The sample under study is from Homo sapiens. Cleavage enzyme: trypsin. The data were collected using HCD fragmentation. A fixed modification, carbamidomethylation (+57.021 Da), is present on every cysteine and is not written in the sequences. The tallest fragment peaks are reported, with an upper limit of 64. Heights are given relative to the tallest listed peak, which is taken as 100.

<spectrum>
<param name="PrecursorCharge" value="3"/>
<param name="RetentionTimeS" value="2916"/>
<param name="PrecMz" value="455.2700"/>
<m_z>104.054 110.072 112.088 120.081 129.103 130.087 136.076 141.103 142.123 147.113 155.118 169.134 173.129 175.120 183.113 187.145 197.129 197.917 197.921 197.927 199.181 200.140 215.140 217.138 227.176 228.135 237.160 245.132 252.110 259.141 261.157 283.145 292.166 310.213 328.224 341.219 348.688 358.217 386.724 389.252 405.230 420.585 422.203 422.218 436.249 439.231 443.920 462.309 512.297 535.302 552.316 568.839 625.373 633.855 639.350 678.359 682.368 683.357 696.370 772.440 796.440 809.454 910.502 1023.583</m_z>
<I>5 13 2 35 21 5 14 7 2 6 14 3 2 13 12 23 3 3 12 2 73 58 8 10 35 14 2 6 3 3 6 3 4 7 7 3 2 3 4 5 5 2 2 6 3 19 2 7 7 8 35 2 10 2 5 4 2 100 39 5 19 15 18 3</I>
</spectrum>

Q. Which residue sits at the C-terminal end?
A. K (lysine).

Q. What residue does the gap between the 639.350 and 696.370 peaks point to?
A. Here the gap is 57.020, a match for glycine (G) with its residue mass of 57.021.

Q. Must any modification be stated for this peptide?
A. No modification to report.

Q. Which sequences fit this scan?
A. NILLTIGSYKNK
Confidence: 99%
Alternatives: none close

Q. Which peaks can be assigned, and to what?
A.
ion	m/z
a2	200.14
y6	696.37
y4	552.32
y1-H2O	129.10
y8	910.50
y7	809.45
Imm-Y	136.08
b2	228.14
y9 2+	512.30
internal LLT-H2O	310.21
internal LLT	328.22
y2	261.16
y1	147.11
y5	639.35
y7 2+	405.23
y3	389.25
y1-NH3	130.09
y6-H2O	678.36
y9	1023.58
b3	341.22
y6 2+	348.69
y10 2+	568.84

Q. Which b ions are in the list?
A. b2 and b3.

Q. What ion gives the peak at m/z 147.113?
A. m/z 147.113 is labelled y1, which refers to the last residue (K), charge 1+.

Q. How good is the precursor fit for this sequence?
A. The error is +0.8 ppm, given a calculated m/z of 455.2696.

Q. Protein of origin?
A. Multifunctional protein CAD (CAD, P27708), residues 1314 to 1325.